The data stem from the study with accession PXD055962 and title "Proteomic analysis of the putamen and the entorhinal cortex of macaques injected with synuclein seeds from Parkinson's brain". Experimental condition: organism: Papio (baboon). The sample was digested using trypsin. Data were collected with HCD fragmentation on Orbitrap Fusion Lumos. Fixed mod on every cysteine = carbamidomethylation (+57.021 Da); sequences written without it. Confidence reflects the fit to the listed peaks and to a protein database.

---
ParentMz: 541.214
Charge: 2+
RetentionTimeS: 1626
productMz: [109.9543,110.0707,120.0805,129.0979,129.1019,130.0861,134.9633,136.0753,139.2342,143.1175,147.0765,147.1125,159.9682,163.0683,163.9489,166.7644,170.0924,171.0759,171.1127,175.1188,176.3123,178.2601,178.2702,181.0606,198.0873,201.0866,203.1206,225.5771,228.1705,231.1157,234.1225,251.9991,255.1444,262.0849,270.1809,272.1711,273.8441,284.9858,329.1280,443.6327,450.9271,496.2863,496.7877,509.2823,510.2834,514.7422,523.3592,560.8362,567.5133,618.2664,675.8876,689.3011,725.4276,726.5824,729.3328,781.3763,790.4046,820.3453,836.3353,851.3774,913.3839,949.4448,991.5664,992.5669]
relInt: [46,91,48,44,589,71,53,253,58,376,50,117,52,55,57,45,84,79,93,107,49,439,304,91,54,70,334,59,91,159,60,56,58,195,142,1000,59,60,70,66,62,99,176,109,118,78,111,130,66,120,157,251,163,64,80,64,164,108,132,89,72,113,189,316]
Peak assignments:
y1 +R: 175.1188
y2 +P: 272.1711
y5 +ACD: 618.2664
y6 +A: 689.3011
y7 +M: 820.3453
b2 +NM[Oxidation]: 262.0849
y2-NH3: 255.1444
b2-CH4SO: 198.0873
b3-CH4SO: 329.1280
Proposed peptide: NM[Oxidation]MAACDPR
Conf.: 65%
Close rivals: NMM[Oxidation]AACDPR - 35%
Observed mass: 1080.413 Da